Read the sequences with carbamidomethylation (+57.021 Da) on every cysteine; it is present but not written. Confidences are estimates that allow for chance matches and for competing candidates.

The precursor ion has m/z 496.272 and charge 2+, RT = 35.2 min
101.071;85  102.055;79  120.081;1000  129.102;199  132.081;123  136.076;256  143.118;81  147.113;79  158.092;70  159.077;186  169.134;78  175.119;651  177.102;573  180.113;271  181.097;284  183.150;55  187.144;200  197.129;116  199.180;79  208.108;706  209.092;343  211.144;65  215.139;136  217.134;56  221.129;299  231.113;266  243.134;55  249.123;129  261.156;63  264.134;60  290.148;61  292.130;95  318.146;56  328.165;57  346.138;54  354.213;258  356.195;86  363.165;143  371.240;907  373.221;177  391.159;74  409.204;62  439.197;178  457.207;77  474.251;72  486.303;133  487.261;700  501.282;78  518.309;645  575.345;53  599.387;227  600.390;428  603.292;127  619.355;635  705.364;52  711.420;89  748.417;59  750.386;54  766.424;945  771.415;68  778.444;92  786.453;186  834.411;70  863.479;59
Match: QPFTFPVR, 99%
PTMs: none | Intensity explained: 60% | Backbone bonds with an ion: 6 of 7 | Precursor neutral mass: 990.529 Da | Order not fixed by the main ion series: P6-V7
Peak annotations:
101.071  a1
120.081  Imm-F
158.092  y1-NH3
169.134  internal PV-CO
175.119  y1
197.129  internal PV
208.108  b2-H2O
209.092  b2-NH3
221.129  internal FT-CO
231.113  internal FT-H2O
249.123  internal FT
354.213  y3-NH3
371.240  y3
457.207  b4-NH3
487.261  precursor-H2O++
501.282  y4-NH3
518.309  y4
603.292  b5-H2O
619.355  y5
748.417  y6-H2O
766.424  y6
863.479  y7

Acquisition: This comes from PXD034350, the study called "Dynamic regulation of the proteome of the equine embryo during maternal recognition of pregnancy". The sample was taken from Equus caballus. The study examines how the proteome and transcriptome of the equine embryo change during maternal recognition of pregnancy. Embryos were collected by uterine flushing from mares on days 10 to 13 after ovulation, and proteins were compared mainly between small (≤5 mm) and large (≥7 mm) embryos. Conditions of this sample: material: embryo (conceptus). The peptides come from proteins digested with trypsin. Recorded with HCD fragmentation (instrument: Q Exactive HF).